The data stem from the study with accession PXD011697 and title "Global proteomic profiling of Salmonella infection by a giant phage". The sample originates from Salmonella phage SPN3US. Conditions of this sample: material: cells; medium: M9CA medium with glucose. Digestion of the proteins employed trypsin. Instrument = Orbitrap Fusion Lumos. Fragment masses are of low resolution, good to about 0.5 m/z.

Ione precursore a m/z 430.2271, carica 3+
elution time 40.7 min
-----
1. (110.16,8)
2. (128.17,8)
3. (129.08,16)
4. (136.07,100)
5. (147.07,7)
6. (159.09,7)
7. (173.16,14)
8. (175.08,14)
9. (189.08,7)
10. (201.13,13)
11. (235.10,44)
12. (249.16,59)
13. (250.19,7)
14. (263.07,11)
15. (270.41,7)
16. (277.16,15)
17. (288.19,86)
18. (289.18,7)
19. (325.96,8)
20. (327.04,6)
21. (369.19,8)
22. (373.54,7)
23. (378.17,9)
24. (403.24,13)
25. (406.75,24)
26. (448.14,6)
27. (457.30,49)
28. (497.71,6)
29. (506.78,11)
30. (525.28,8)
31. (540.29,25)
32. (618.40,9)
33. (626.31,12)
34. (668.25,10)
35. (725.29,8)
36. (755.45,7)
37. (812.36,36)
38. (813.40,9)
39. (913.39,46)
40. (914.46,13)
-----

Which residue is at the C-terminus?
R, that is, arginine.

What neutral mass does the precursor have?
Computed: 1287.659 Da. Method: (m/z − 1.00728) × 3.

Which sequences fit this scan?
* IYVTGSQHDIR: confident

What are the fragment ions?
110.16 → Imm-H
136.07 → Imm-Y
175.08 → y1
249.16 → a2
277.16 → b2
288.19 → y2
369.19 → y6-H2O^2
378.17 → y6^2
403.24 → y3
406.75 → y7^2
448.14 → y8-H2O^2
457.30 → y8^2
497.71 → y9-H2O^2
506.78 → y9^2
540.29 → y4
668.25 → y5
755.45 → y6
812.36 → y7
813.40 → y7 iso1
913.39 → y8
914.46 → y8 iso1

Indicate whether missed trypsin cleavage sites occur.
Zero.